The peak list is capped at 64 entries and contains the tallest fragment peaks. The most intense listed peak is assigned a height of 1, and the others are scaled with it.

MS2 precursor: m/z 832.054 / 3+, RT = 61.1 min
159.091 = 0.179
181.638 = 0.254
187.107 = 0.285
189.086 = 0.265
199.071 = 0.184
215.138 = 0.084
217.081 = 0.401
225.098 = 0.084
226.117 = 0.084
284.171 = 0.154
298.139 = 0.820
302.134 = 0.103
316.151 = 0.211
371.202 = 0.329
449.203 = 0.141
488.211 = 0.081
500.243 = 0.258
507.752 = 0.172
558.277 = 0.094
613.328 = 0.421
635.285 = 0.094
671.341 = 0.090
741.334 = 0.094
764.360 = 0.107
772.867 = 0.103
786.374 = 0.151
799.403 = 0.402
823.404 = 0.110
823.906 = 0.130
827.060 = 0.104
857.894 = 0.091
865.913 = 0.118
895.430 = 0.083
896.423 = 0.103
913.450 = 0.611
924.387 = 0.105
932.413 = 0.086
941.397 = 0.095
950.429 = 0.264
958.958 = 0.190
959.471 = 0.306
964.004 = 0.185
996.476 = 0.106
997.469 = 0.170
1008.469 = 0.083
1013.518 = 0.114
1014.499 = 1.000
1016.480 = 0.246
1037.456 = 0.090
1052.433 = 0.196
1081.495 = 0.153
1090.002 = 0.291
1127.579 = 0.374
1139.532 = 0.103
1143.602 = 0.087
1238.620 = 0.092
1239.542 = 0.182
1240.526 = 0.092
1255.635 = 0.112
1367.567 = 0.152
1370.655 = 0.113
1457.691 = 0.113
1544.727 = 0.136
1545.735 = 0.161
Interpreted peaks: 284.17 y2 | 371.20 y3 | 500.24 y4 | 613.33 y5 | 799.40 y6 | 913.45 y7 | 1014.50 y8 | 507.75 y8++ | 1127.58 y9 | 1255.64 y10 | 1370.66 y11 | 1457.69 y12 | 1544.73 y13 | 772.87 y13++ | 865.91 y14++ | 958.96 y15++ | 1016.48 y16++ | 1090.00 y17++ | 1139.53 y18++ | 217.08 b2 | 316.15 b3 | 950.43 b7 | 1037.46 b8 | 1367.57 b11 | 895.43 y7-H2O | 896.42 y7-NH3 | 996.48 y8-H2O | 997.47 y8-NH3 | 1238.62 y10-NH3 | 1081.50 y17-NH3++ | 199.07 b2-H2O | 298.14 b3-H2O | 932.41 b7-H2O | 189.09 a2 | 215.14 internal LT | 225.10 internal SH | 302.13 internal DK[Carboxymethyl] | 449.20 internal FDK[Carboxymethyl] | 488.21 internal DK[Carboxymethyl]W | 159.09 W immonium | 1545.74 y13 13C
Candidate sequences:
1) DTVFDK[Carboxymethyl]WSSDQLTNWLESHK	likely, 75%

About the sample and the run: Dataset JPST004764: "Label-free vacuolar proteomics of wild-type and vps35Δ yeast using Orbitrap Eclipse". Organism of origin: Saccharomyces cerevisiae. Experimental condition: strain: BY4741; material: isolated vacuoles; genotype: vps35 deletion; time: stationary phase. Proteolysis was carried out with trypsin. Fragmentation by HCD; spectra measured on Orbitrap Eclipse.